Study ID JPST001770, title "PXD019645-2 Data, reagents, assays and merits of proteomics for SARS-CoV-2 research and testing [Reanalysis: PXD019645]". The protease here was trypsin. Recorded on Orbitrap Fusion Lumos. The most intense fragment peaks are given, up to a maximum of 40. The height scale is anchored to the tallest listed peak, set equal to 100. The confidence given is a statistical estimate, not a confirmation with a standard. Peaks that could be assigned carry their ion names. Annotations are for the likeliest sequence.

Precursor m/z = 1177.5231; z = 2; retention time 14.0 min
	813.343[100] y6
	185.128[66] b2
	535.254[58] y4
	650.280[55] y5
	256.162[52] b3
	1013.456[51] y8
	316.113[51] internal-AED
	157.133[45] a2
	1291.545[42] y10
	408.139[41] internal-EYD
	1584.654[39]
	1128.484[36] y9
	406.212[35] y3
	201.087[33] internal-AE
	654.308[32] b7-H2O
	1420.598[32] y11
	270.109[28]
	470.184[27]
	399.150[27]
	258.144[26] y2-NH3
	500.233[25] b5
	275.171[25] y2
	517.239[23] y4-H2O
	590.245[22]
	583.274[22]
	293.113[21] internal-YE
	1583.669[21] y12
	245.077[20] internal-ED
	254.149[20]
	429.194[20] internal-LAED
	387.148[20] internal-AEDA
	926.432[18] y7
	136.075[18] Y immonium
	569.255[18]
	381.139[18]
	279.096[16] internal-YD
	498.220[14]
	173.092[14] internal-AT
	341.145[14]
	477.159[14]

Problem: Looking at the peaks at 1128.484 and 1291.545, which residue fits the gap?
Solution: Between the peaks lies a gap of 163.061, matching tyrosine (Y), for which the residue mass is 163.063.

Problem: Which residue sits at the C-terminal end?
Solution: Lysine, i.e. K.

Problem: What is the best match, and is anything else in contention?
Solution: ALAEDATVYEYDSIYDEMQK 99%

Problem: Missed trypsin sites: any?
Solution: Zero.

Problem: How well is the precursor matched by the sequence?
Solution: Expected m/z 1177.5227; deviation +0.4 ppm.

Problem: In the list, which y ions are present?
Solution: y2, y3, y4, y5, y6, y7, y8, y9, y10, y11 and y12.